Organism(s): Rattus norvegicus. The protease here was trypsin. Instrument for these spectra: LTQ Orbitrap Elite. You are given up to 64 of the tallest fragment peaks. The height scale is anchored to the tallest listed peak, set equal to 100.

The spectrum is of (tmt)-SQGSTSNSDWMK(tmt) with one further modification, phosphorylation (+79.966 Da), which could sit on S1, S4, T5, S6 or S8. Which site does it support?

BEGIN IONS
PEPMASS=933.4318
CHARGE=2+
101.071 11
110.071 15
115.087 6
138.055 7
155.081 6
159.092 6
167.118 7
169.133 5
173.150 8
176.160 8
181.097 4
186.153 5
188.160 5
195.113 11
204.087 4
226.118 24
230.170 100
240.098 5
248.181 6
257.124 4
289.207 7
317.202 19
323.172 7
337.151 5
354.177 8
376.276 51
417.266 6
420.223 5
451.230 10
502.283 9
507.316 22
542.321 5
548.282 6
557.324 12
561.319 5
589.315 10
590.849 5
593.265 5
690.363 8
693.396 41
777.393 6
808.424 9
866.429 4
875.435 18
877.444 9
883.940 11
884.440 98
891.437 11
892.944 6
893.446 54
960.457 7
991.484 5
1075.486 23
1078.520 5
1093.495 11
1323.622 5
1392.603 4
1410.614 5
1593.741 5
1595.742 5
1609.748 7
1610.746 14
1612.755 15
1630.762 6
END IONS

The modification resides on S8; written in full, (tmt)-SQGSTSNS(ph)DWMK(tmt). S8, not S6, is consistent with b6 at 777.393 and b7 at 891.437. S8, not T5, is consistent with b5 at 690.363, b6 at 777.393 and b7 at 891.437. b4 at 589.315, b5 at 690.363 and b7 at 891.437 can be explained by S8 but not by S4.

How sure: almost certain, 99%
Annotated peaks: 376.28 -> y1, 507.32 -> y2, 693.40 -> y3, 808.42 -> y4, 317.20 -> b1, 502.28 -> b3, 589.32 -> b4, 690.36 -> b5, 777.39 -> b6, 891.44 -> b7, 877.44 -> y5-H3PO4, 991.48 -> y6-H3PO4, 1078.52 -> y7-H3PO4, 1323.62 -> y10-H3PO4, 960.46 -> b8-H3PO4, 1075.49 -> b9-H3PO4, 1392.60 -> b11-H3PO4, 289.21 -> a1, 417.27 -> a2, 561.32 -> a4, 884.44 -> prec-H3PO4^2+, 101.07 -> immonium Q, 159.09 -> immonium W, 230.17 -> tag ion